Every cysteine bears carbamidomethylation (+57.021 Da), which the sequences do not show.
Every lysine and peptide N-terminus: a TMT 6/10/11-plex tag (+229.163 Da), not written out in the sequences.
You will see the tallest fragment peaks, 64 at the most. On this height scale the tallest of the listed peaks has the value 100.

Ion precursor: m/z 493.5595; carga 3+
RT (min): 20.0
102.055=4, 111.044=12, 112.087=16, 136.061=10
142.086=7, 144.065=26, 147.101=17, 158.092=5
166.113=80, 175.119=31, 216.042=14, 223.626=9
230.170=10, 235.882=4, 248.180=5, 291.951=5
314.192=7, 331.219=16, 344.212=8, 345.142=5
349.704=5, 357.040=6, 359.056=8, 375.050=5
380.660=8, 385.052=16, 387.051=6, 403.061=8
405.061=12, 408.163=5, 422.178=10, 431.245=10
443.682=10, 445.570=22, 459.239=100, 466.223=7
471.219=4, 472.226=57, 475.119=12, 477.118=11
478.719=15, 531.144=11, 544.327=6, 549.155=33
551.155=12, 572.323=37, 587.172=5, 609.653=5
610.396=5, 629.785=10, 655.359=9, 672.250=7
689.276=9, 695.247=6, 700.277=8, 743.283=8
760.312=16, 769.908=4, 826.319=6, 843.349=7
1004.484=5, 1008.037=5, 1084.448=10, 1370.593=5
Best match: GGDLM(+15.99)AY(+79.97)DRR
Confidence: 0.99
Formula: C55[13C]4H97N17[15N]O22PS
Monoisotopic mass: 1477.6588 Da
Precursor mass error: -1.4 ppm
Intensity explained: 57%
Source protein: Heterogeneous nuclear ribonucleoprotein K (HNRNPK, P61978)
Taxon: Homo sapiens
Precursor neutral mass: 1477.657 Da
Order not fixed by the main ion series: G1-G2
Identified fragments: 112.09 -> imm R-NH3, 158.09 -> y1-NH3, 166.11 -> y2²⁺, 175.12 -> y1, 216.04 -> imm Y(ph), 223.63 -> y3²⁺, 230.17 -> cleaved tag, 314.19 -> y2-NH3, 331.22 -> y2, 344.21 -> b2, 345.14 -> y4²⁺, 380.66 -> y5²⁺, 431.25 -> a3, 459.24 -> b3, 472.23 -> precursor-CH4SO³⁺, 544.33 -> a4, 572.32 -> b4, 655.36 -> b5-CH4SO, 672.25 -> y4-NH3, 689.28 -> y4, 743.28 -> y5-NH3, 760.31 -> y5, 843.35 -> y6-CH4SO, 1084.45 -> b8-CH4SO

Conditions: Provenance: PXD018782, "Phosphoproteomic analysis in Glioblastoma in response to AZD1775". Derived from Homo sapiens. Recorded for this sample: strain: patient-derived xenograft line GBM12; material: glioblastoma xenograft tumour tissue; health: glioblastoma; method: TMT10plex labelling. The protein sample was treated with trypsin for digestion. Acquired with HCD fragmentation.